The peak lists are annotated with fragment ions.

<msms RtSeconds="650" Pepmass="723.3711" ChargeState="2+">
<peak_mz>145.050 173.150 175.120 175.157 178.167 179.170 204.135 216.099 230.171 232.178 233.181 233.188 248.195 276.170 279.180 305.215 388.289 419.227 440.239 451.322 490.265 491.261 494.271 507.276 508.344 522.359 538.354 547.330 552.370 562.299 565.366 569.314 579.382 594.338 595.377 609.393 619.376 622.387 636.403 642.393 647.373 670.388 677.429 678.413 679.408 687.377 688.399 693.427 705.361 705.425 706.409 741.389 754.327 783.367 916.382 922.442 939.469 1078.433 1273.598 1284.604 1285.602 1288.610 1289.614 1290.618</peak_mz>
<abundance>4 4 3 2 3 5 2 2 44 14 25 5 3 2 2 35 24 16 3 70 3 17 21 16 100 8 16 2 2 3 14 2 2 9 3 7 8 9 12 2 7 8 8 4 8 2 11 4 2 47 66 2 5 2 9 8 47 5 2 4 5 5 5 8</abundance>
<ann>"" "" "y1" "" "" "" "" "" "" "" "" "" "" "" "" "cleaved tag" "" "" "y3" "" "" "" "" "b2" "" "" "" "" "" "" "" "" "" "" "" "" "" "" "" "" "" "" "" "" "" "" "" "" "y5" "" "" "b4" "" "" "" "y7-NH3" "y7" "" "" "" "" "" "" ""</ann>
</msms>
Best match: (+304.21)-SDPHHQHQR
Match confidence: 90%
Calculated mass: 1444.7244 Da | Explained intensity: 15% | Bond coverage: 4 of 8 | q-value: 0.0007 | Taxon: Mus musculus | Precursor neutral mass: 1444.728 Da | Order taken from the database: S1-D2, P3-H4, H5-Q6, H7-Q8

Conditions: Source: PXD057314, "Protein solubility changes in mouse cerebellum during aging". The sample under study is from Mus musculus. Sample conditions: run type: fraction series; material: cerebellum; fraction: 30. Enzyme: trypsin. Mass spectrometer: Orbitrap Exploris 480. Fragmentation method: HCD.